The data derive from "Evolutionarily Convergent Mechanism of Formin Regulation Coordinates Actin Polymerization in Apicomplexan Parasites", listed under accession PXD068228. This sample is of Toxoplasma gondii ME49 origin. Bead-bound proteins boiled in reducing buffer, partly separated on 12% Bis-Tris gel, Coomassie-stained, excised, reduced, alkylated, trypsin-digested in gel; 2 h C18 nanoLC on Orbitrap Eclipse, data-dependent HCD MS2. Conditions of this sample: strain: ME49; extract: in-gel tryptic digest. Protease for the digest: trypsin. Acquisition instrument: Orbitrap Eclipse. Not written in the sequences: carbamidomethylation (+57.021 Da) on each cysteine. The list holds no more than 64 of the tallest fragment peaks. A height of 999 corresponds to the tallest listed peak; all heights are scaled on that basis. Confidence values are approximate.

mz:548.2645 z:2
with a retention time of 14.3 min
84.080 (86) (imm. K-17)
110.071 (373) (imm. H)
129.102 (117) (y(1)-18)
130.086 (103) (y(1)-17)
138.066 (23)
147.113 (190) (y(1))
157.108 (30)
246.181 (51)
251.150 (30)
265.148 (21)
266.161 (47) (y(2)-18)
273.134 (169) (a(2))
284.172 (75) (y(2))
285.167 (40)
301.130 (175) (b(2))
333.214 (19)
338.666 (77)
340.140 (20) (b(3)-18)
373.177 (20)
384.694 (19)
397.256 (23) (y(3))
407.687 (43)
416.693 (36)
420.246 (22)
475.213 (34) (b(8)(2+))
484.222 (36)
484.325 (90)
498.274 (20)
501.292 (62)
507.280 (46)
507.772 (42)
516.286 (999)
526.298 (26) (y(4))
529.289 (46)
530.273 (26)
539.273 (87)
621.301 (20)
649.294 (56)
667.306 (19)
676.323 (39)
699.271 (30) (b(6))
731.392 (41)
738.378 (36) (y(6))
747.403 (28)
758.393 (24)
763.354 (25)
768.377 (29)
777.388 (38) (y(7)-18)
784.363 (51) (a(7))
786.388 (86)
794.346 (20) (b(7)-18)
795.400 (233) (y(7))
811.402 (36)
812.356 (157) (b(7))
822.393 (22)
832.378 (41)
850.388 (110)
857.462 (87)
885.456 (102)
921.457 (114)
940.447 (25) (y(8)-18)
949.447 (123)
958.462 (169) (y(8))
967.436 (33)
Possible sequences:
1) HYGPDELHK [99%]
Chemical formula: C49H70N14O15; Error: -0.1 ppm; Bonds covered: 7 of 8; Source protein: Microtubule associated protein SPM2 (SPM2, S8GR18); Residues: 195-203; Protein's organism: Toxoplasma gondii; Order not fixed by the main ion series: P4-D5
Likely also present: RQPFM[Oxidation]SSVK/2 at m/z 548.29, with 246.181 y(2), 285.167 b(2), 333.214 y(3), 420.246 y(4), 529.289 b(4), 676.323 b(5), 763.354 b(6), 811.402 y(7), 850.388 b(7)